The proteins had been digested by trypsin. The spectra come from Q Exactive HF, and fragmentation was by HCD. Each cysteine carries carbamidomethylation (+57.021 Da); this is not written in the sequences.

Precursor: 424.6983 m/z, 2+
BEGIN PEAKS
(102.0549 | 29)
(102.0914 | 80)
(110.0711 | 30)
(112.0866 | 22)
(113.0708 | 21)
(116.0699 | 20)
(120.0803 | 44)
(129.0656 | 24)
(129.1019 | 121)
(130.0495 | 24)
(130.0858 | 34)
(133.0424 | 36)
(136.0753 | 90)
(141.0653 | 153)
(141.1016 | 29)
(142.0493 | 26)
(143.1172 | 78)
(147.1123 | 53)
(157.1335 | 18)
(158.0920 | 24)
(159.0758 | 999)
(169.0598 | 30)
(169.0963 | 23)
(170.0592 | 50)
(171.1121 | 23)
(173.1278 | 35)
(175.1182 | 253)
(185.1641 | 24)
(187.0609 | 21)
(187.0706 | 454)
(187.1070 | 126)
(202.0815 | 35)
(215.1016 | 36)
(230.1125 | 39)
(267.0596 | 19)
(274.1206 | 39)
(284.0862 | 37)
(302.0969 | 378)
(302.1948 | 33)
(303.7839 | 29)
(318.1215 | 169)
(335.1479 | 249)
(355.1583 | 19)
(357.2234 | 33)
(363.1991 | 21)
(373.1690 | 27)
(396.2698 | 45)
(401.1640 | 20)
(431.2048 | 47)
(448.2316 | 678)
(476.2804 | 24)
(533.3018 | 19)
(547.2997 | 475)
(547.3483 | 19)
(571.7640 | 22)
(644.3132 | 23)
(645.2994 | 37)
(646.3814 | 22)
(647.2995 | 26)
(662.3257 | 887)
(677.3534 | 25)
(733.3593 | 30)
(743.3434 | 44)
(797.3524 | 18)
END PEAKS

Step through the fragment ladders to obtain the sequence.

A neutral mass of 847.382 Da follows from the precursor at m/z 424.6983 with charge 2+.

The y series goes from the C-terminus, and its starting value is water plus a proton (19.018):
y1 175.1182: +156.1004 = R
y2 335.1479: +160.0297 = C(+57.02)
y3 448.2316: +113.0837 = L/I
y4 547.2997: +99.0681 = V
y5 662.3257: +115.0260 = D
y6 733.3593: +71.0336 = A
Remaining mass between the last y ion and MH+: 115.03 = D

Reading the b ions from the N-terminus, with a proton (1.007) as the start:
b? 187.0706: +186.0633 = a gap that could be W, or A + D, or E + G
b? 302.0969: +115.0263 = D
b? 401.1640: +99.0671 = V
MH+ - H2O - last b ion: 429.21 = an open gap

Peptide: DADVICR | calculated mass: 847.386 Da. Telling L from I takes more than these masses.

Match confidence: 0.99
Ion assignments:
175.1182  y1 +R
335.1479  y2 +C
448.2316  y3 +I
547.2997  y4 +V
662.3257  y5 +D
733.3593  y6 +A
187.0706  b2 +DA
302.0969  b3 +D
401.1640  b4 +V
158.0920  y1-NH3
318.1215  y2-NH3
431.2048  y3-NH3
644.3132  y5-H2O
645.2994  y5-NH3
169.0598  b2-H2O
284.0862  b3-H2O
159.0758  a2
373.1690  a4
187.1070  internal-DV-CO
215.1016  internal-DV
274.1206  internal-IC
112.0866  imm(R-NH3)
133.0424  imm(C(cam))